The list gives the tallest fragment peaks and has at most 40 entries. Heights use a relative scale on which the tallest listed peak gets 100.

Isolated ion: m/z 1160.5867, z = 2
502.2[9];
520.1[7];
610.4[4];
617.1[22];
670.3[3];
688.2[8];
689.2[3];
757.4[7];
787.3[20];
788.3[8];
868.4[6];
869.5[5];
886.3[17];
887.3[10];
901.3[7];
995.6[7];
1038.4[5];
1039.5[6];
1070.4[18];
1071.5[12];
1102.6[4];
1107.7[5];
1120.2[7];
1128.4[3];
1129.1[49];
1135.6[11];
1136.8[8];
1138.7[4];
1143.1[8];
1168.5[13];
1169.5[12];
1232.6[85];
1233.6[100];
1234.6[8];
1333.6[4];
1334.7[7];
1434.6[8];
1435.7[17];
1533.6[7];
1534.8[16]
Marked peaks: 502.2 -> b5-H2O, 520.1 -> b5, 610.4 -> y3, 617.1 -> b6, 670.3 -> b7-H2O, 688.2 -> b7, 689.2 -> b7 isotope, 757.4 -> y4, 787.3 -> b8, 788.3 -> b8 isotope, 868.4 -> b9-H2O, 886.3 -> b9, 887.3 -> b9 isotope, 1038.4 -> y7, 1070.4 -> b11-H2O, 1071.5 -> b11-H2O isotope, 1135.6 -> y8, 1232.6 -> y9, 1333.6 -> y10, 1434.6 -> y11, 1533.6 -> y12
Leading candidate: (ac)-SSDTSPAVVTTPPPPSM(ox)PHK(tmt)
Certainty: 99%
Modified residues: acetylation on the N-terminus, oxidation on M17 and a TMT 6/10/11-plex tag on K20
Elemental formula: C98[13C]4H163N24[15N]O34S
Calculated mass: 2319.1620 Da
Error: -1.3 ppm
Backbone bonds with an ion: 11 of 19
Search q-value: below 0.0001
Organism: Mus musculus
Order not fixed by the main ion series: S1-S5, P14-S16, P18-K20

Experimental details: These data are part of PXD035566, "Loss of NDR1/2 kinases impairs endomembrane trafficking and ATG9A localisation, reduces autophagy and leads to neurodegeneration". The origin of the sample is Mus musculus. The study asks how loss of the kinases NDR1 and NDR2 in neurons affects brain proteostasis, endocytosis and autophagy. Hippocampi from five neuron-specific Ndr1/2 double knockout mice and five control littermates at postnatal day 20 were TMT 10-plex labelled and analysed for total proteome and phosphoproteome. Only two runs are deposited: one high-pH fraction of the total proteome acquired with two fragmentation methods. Experimental condition: strain: C57BL/6J background; material: hippocampus; time: postnatal day 20; extract: total proteome (phospho-enrichment flow-through), high-pH reversed-phase fraction; tmt mix: 5 control and 5 Ndr1/2 double knockout hippocampi; fraction: high-pH fraction 4. The digest was prepared with trypsin. Spectra from Orbitrap Eclipse, fragmentation method CID. Fragment m/z values are accurate only to about 0.5.